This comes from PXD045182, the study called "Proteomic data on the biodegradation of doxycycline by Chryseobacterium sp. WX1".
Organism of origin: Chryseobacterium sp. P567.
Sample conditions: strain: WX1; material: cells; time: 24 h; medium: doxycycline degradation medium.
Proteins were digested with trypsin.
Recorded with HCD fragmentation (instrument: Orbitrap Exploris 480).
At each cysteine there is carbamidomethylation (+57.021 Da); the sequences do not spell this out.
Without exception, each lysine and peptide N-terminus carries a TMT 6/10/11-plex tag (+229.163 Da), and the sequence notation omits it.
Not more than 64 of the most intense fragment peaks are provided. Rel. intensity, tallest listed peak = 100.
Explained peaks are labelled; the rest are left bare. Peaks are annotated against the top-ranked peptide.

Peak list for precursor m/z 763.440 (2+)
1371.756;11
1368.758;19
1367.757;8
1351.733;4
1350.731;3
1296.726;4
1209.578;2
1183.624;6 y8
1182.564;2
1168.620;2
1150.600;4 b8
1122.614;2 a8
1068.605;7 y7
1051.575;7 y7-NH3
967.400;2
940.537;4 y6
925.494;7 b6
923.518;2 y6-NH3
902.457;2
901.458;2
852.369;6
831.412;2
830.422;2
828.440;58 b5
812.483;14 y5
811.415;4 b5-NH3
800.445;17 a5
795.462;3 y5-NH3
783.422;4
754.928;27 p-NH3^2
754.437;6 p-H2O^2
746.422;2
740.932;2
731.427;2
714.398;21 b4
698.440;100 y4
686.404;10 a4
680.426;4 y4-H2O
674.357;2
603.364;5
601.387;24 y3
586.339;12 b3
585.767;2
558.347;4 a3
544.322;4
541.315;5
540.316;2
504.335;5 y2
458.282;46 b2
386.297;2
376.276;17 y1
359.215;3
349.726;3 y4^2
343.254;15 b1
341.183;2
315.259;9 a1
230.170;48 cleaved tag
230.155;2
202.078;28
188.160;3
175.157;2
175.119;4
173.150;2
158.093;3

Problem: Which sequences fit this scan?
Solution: LDQQNPPQK
Probability correct: 99%